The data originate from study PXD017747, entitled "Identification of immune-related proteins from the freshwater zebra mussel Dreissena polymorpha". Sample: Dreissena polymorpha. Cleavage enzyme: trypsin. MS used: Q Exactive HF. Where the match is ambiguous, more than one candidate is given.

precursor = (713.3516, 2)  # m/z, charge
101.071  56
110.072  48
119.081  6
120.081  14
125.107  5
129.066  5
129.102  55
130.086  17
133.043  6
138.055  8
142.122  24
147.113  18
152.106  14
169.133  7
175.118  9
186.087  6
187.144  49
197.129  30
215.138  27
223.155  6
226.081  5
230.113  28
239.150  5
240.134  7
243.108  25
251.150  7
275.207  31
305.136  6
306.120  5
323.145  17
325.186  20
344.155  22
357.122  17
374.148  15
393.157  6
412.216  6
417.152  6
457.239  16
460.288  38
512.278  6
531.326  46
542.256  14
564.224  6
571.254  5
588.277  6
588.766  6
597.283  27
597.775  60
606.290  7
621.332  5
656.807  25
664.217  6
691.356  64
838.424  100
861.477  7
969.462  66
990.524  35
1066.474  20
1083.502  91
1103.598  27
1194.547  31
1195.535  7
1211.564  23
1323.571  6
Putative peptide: LTQNMFC[Carbamidomethyl]AGQKK, probability 99%
Precursor mass error: -1.3 ppm
Intensity explained: 76%
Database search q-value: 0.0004
Source protein: Uncharacterized protein (DPMN_121836, A0A9D4GNJ1)
Precursor neutral mass: 1424.689 Da
Explained peaks:
101.071 Q immonium
120.081 F immonium
129.066 int. AG
129.102 y1-H2O
130.086 y1-NH3
133.043 C(cam) immonium
147.113 y1
186.087 int. GQ
187.144 a2
197.129 b2-H2O
215.138 b2
230.113 int. TQ
243.108 int. QN
275.207 y2
325.186 b3-H2O
344.155 int. TQN
374.148 int. QNM
393.157 int. NMF
417.152 int. C[Carbamidomethyl]AGQ
457.239 b4
460.288 y4
531.326 y5
542.256 y9^2
571.254 b5-NH3
588.277 b5
597.775 y10-NH3^2
606.290 y10^2
656.807 y11^2
691.356 y6
838.424 y7
969.462 y8
1066.474 y9-NH3
1083.502 y9
1194.547 y10-NH3
1211.564 y10